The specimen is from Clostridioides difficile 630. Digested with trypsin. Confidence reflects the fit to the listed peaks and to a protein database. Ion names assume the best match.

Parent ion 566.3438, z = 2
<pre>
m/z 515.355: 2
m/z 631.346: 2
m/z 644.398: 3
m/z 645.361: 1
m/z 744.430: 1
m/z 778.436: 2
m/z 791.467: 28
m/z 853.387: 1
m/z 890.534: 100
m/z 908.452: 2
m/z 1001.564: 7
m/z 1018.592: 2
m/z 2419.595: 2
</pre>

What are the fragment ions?
y5 515.355
y6 644.398
y7 791.467
y8 890.534
y9 1018.592
y9-17 1001.564

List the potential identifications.
* IQVFEGVVLK	very high